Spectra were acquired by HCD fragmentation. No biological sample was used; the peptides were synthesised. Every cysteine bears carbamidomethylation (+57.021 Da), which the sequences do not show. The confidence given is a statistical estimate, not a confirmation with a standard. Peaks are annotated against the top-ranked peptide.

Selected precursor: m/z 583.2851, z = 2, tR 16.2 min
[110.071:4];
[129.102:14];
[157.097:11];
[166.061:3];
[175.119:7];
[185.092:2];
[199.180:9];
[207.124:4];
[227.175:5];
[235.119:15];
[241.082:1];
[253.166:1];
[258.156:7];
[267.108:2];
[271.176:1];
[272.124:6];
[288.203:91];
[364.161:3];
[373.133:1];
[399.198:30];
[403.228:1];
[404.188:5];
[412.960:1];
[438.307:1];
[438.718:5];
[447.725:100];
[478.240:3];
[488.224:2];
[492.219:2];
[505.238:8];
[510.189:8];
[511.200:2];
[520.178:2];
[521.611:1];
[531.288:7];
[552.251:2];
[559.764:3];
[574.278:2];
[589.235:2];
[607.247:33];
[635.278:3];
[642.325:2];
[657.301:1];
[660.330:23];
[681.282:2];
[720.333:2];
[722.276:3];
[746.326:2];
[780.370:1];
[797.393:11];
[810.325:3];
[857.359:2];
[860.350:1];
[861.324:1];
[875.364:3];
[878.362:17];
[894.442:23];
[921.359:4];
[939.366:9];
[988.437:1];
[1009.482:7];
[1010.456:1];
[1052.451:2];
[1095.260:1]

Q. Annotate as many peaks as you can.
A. immonium H = 110.071; a2 = 129.102; b2 = 157.097; y1 = 175.119; int. PH-28 = 207.124; int. PH = 235.119; int. HE = 267.108; y2-17 = 271.176; b3 = 272.124; y2 = 288.203; int. PHE = 364.161; int. EQD = 373.133; y6^2 = 399.198; y3 = 403.228; y7-18^2 = 438.718; y7^2 = 447.725; b5-18 = 488.224; int. PHEQ = 492.219; y8^2 = 505.238; y4 = 531.288; p-18^2 = 574.278; int. PHEQD = 607.247; b6 = 635.278; y5-18 = 642.325; y5 = 660.330; int. PHEQDI = 720.333; y6-17 = 780.370; y6 = 797.393; b8-18 = 860.350; b8 = 878.362; y7 = 894.442

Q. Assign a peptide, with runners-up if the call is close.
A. GVDPHEQDIR (99%)

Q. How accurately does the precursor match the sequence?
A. The error is +2.8 ppm relative to the theoretical m/z of 583.2835.

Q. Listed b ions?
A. b2, b3, b6 and b8.

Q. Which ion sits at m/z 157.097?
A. m/z: 157.097 | Ion: b2 | Description: the first 2 residues (GV), charge 1+

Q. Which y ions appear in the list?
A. y1, y2, y3, y4, y5, y6, y7 and y8.